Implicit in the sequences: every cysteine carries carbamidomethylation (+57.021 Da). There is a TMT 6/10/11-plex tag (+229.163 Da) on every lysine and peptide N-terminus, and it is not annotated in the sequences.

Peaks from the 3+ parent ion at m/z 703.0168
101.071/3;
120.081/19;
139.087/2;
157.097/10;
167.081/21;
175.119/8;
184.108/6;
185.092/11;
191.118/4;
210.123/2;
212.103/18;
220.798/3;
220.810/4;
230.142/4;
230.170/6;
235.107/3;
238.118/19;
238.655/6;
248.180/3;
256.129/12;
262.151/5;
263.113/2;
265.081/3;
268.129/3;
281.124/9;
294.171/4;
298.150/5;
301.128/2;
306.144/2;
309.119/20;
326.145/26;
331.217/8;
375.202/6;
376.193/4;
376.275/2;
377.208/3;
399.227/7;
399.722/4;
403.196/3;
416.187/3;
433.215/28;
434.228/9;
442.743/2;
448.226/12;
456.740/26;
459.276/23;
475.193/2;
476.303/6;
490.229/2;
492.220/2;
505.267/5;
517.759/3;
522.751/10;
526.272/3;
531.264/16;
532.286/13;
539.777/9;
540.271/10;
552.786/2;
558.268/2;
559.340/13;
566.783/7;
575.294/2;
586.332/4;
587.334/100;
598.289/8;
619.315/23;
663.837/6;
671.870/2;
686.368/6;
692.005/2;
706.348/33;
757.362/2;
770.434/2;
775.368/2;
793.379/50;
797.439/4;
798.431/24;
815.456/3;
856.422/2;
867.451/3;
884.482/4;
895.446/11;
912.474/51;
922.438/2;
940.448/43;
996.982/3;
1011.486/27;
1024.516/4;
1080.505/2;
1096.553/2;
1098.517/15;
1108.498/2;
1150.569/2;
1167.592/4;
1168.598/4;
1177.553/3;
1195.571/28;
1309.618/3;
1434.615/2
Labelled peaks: y(1) +R 175.119, y(2) +S 262.151, y(3) +N 376.193, y(4) +G 433.215, y(5) +V 532.286, y(6) +S 619.315, y(7) +S 706.348, y(8) +S 793.379, y(9) +F 940.448, y(10) +A 1011.486, y(11) +S 1098.517, y(12) +P 1195.571, y(12)++ 598.289, y(13) +N 1309.618, b(1) +T 331.217, b(2) +Q 459.276, b(3) +Q 587.334, b(5) +PN 798.431, b(6) +N 912.474, b(8) +PS 1096.553, b(9) +A 1167.592, y(4)-NH3 416.187, y(8)-H2O 775.368, y(9)-H2O 922.438, y(11)-H2O 1080.505, y(12)-H2O 1177.553, b(6)-NH3 895.446, b(9)-NH3 1150.569, a(3) 559.340, a(5) 770.434, a(6) 884.482, internal VG 157.097, internal PS-H2O 167.081, internal PN-CO 184.108, internal PS 185.092, internal PN 212.103, internal FS 235.107, internal PSA-H2O 238.118, internal PSA 256.129, internal SAF 306.144, internal PNN 326.145, internal PSAF 403.196, internal PSAFS 490.229, imm(Q) 101.071, imm(F) 120.081, intact tag 230.170, b(9) iso1 1168.598
First choice: TQQPNNPSAFSSSVGNSR
Confidence: 0.99
Molecular formula: C84[13C]4H140N27[15N]O32 | Calculated monoisotopic mass: 2106.0293 Da | Explained intensity: 72% | Cleavages seen: 16 of 17 | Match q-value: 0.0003 | Protein: General secretion pathway protein GspE (DQK91_01705, A0A6P1ZLK9) | Location: 2-19 | Order not shown by the fragments: P4-N5

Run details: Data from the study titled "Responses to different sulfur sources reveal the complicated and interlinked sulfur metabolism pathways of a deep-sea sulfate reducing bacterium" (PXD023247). Sample: Oceanidesulfovibrio marinus. Recorded for this sample: run type: fraction series; strain: CS1; material: cells. Proteolysis: trypsin. Instrument: Q Exactive Plus (fragmentation by HCD).